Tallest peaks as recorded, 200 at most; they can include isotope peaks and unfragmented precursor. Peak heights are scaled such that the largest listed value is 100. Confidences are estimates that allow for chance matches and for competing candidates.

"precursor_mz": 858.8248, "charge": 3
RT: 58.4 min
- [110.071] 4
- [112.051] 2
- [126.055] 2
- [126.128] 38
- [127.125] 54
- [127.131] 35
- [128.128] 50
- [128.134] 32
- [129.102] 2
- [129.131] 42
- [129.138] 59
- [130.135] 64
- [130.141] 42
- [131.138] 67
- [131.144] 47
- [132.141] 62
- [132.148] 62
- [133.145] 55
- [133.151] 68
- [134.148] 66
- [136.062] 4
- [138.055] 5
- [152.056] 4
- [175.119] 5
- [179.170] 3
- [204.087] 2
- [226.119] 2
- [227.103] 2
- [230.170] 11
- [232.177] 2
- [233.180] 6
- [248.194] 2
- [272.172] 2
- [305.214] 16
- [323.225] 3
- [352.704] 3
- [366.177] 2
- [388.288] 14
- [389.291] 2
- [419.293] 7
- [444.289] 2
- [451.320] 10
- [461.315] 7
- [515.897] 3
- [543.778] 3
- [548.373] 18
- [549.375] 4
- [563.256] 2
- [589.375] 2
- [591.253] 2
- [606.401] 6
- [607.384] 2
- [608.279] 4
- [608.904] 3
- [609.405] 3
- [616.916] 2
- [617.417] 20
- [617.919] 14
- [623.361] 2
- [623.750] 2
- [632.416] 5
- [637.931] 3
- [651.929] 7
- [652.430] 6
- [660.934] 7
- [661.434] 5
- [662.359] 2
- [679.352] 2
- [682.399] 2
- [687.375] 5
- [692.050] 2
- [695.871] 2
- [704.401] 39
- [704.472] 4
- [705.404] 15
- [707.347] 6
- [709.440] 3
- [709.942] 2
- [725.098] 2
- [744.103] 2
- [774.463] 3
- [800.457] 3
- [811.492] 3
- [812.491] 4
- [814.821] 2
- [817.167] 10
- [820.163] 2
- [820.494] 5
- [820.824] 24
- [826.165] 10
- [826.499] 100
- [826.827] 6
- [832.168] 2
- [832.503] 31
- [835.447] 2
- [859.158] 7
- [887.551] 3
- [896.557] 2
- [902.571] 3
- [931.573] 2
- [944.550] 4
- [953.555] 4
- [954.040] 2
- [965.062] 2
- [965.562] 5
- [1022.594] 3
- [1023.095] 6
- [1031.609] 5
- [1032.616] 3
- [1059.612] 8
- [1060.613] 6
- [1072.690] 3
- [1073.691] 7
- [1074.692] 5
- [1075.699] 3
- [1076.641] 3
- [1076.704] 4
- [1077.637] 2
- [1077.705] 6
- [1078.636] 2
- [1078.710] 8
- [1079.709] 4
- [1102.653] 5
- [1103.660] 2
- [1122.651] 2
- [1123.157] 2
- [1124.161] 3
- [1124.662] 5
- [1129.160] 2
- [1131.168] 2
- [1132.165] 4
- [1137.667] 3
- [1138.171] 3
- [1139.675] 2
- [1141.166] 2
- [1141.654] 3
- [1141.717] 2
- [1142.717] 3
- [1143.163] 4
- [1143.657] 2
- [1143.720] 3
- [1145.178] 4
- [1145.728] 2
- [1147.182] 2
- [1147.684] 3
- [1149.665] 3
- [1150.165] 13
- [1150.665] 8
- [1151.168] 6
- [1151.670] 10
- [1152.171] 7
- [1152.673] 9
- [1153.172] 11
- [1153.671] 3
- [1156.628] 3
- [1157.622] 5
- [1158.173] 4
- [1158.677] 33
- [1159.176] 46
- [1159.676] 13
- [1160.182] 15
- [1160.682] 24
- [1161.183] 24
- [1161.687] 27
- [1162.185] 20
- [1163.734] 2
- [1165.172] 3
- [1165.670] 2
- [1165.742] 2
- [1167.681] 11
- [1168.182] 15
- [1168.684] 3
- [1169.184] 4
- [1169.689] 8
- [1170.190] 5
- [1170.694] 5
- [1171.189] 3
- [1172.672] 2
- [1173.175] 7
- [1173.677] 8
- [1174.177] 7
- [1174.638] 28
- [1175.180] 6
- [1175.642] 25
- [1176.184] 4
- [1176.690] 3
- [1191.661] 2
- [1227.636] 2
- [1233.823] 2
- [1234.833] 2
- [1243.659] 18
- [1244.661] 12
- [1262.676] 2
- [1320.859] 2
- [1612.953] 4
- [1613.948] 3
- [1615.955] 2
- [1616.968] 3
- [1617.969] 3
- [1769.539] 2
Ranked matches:
  [+304.2071]-RAGDLLEDS[+79.9663]PK[+304.2071]RPK[+304.2071] [0.99]
Elemental formula: C91[13C]21H192N25[15N]6O34P
Precursor mass error: +0.5 ppm
Share of listed intensity explained: 55%
Bonds covered: 9 of 13
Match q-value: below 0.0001
From protein: Hepatoma-derived growth factor (HDGF, P51858)
Taxon: Homo sapiens
Order not fixed by the main ion series: A2-G3, L5-E7, P10-K11
Explained peaks: 126.128 [reporter] | 127.125 [reporter] | 127.131 [reporter] | 128.128 [reporter] | 128.134 [reporter] | 129.131 [reporter] | 129.138 [reporter] | 130.135 [reporter] | 130.141 [reporter] | 131.138 [reporter] | 131.144 [reporter] | 132.141 [reporter] | 132.148 [reporter] | 133.145 [reporter] | 133.151 [reporter] | 134.148 [reporter] | 305.214 [cleaved tag] | 352.704 [b4++] | 451.320 [y1+] | 461.315 [b1+] | 548.373 [y2+] | 549.375 [y2+ iso1] | 589.375 [b3+] | 608.904 [y5-NH3++] | 609.405 [y5-NH3++ iso1] | 617.417 [y5++] | 617.919 [y5++ iso1] | 651.929 [y6-H3PO4++] | 652.430 [y6-H3PO4++ iso1] | 687.375 [b4-NH3+] | 704.401 [b4+] | 704.472 [y3+] | 705.404 [b4+ iso1] | 709.440 [y7-H3PO4++] | 709.942 [y7-H3PO4++ iso1] | 800.457 [b5-NH3+] | 826.165 [precursor-H3PO4+++] | 965.062 [b12-H3PO4++] | 1059.612 [b7+] | 1060.613 [b7+ iso1] | 1156.628 [b8-H2O+] | 1157.622 [b8-NH3+] | 1174.638 [b8+] | 1175.642 [b8+ iso1] | 1233.823 [y5+] | 1234.833 [y5+ iso1] | 1243.659 [b9-H3PO4+] | 1244.661 [b9-H3PO4+ iso1]

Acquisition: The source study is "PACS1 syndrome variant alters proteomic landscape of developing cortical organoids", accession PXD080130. The sample was obtained from Homo sapiens. Enzymatic digestion was performed using trypsin. Fragment spectra were generated by HCD and measured on Orbitrap Fusion Lumos.